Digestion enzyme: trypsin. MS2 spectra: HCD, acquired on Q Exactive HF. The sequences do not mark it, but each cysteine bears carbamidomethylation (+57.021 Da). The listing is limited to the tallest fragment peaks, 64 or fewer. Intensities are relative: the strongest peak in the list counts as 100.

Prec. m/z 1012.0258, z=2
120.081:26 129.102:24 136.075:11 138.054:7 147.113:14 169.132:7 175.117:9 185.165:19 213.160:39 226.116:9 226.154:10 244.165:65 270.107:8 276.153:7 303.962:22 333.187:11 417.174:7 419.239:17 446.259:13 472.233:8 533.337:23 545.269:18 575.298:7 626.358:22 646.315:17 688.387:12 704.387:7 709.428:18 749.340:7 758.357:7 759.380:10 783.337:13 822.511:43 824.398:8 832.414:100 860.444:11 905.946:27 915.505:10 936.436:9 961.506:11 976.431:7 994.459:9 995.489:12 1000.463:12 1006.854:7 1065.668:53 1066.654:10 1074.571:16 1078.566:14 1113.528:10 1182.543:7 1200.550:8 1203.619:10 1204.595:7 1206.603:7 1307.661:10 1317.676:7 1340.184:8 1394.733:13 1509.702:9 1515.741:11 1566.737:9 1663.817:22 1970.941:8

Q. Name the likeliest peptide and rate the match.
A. VLFPGN(+0.98)STQYNILEGLEK
Estimated confidence: very likely

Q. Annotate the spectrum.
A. 147.113 (y1), 276.153 (y2), 446.259 (y4), 575.298 (y5), 688.387 (y6), 915.505 (y8), 1078.566 (y9), 1307.661 (y11), 1394.733 (y12), 1566.737 (y14), 1663.817 (y15), 832.414 (y15++), 905.946 (y16++), 213.160 (b2), 129.102 (y1-H2O), 185.165 (a2), 270.107 (int. PGN(+0.98)), 417.174 (int. FPGN(+0.98)), 120.081 (Imm-F), 136.075 (Imm-Y)